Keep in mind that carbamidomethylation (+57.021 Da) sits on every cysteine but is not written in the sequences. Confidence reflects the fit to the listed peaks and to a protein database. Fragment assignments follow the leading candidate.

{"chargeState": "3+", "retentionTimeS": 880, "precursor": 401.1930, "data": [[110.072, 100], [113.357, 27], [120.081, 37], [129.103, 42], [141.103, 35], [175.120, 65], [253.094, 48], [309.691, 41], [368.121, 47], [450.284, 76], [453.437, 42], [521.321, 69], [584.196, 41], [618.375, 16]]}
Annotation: 175.120 is y1 +R; 450.284 is y3 +FK; 521.321 is y4 +A; 618.375 is y5 +P; 309.691 is y5^2; 584.196 is b5; 253.094 is int(DH); 368.121 is int(DHD); 110.072 is imm. H; 120.081 is imm. F
Potential peptides: {"TDHDDPAFKR": "highly likely"}
Mods: none; Theoretical neutral mass: 1200.5523 Da; Mass error: +4.0 ppm; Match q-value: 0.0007; Observed mass: 1200.557 Da

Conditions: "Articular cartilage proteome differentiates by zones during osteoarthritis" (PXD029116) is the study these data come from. The origin of the sample is Homo sapiens. Conditions of this sample: material: articular cartilage; extract: superficial zone. Proteolytic enzyme: trypsin. Acquisition instrument: Q Exactive.